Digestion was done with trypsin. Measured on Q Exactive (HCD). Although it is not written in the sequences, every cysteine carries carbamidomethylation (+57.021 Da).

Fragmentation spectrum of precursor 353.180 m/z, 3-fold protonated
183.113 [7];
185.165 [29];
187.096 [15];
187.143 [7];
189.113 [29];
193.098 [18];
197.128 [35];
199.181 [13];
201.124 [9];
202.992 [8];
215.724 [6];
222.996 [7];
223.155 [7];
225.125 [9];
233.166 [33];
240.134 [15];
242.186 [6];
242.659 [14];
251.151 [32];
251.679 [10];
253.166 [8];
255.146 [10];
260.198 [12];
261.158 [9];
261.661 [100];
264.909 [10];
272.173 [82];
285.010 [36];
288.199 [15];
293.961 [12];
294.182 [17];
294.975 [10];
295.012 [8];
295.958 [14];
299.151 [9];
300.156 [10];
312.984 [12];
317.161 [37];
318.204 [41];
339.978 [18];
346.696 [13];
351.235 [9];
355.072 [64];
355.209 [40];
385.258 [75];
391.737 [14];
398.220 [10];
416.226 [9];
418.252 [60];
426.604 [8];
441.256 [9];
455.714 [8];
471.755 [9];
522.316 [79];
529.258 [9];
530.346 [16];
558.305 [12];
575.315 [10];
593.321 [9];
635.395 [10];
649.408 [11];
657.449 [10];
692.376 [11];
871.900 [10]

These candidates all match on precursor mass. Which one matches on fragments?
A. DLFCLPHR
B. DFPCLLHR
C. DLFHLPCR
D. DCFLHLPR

D, that is, DCFLHLPR.

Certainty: 0.99
Fragment annotation: 255.146: y2-NH3, 261.661: y4²⁺, 272.173: y2, 318.204: y5²⁺, 385.258: y3, 391.737: y6²⁺, 398.220: internal FLH, 471.755: y7²⁺, 522.316: y4, 635.395: y5